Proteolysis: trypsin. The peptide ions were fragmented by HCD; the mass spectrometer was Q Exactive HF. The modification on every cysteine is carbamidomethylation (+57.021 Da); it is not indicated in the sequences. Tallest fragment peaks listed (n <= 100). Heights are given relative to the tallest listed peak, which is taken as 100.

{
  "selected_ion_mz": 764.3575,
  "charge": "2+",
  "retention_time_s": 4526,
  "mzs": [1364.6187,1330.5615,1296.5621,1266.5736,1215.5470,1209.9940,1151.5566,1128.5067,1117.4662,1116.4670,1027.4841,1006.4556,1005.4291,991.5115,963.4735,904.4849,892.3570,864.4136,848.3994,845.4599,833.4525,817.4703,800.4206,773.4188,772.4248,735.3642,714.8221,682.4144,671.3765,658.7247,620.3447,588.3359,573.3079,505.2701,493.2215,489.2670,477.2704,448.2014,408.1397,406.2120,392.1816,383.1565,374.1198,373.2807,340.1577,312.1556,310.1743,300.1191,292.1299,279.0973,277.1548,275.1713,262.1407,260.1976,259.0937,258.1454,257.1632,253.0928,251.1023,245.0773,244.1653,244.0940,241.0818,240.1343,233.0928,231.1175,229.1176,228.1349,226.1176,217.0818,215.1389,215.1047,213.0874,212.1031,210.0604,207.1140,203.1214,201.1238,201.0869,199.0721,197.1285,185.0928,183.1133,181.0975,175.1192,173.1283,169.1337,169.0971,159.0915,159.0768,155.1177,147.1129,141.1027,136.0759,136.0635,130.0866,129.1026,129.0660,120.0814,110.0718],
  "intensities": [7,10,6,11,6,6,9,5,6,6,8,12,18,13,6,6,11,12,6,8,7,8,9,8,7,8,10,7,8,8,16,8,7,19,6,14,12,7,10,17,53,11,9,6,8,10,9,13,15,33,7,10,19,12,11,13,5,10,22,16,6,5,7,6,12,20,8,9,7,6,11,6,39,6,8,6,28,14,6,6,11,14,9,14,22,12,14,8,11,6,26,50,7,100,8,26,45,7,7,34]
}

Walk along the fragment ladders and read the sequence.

Precursor (2+) at m/z 764.3575: neutral mass 1526.700 Da.

The y series is read from the C-terminus and starts from water plus a proton (19.018):
y1 147.1129: +128.0951 = K
y2 275.1713: +128.0584 = Q
y3 406.2120: +131.0407 = M
y5 620.3447: +214.1327 = possibly L/I + T
y7 833.4525: +213.1078 = possibly G + R, or N + V
y8 904.4849: +71.0324 = A
y9 991.5115: +87.0266 = S
y ion 1364.6187: +373.1072 = a gap (residues unknown)
Last y ion to whole peptide (MH+): 163.09 = Y

b-ion series, N-terminus onward, starting at 1.007 (a proton):
b2 279.0973: +278.0900 = possibly D + Y, or F + M, or M + M(+15.99)
b3 408.1397: +129.0424 = E

From b 279.0973, y 1364.6187 and the neutral mass: 115.00 = D
From b 408.1397, y 991.5115 and the neutral mass: 129.06 = E

What the steps support is YDEESA<gap 213.1078><gap 214.1327>MQK; they leave the rest open.

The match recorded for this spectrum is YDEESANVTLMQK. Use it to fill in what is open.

- NV: calculated 213.111, observed 213.1078
- TL: calculated 214.132, observed 214.1327
The whole peptide comes to 1526.692 Da, against 1526.700 measured.

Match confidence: very strong
Fragment ions: {"Y immonium": 136.0759, "y1": 147.1129, "y1-H2O": 129.1026, "b2": 279.0973, "y1-NH3": 130.0866, "a2": 251.1023, "y3": 406.2120, "y5": 620.3447, "y2-NH3": 258.1454, "y9": 991.5115, "y2": 275.1713, "b3": 408.1397, "internal-DEE": 374.1198, "y7": 833.4525, "y12": 1364.6187, "y8": 904.4849}
Probably co-isolated: VPDSTYEM(ox)VGGLDK/2 at m/z 763.86, with b2 197.1285, y2 262.1407, b3 312.1556, y5 489.2670, y6 588.3359, y8 864.4136, y11 1215.5470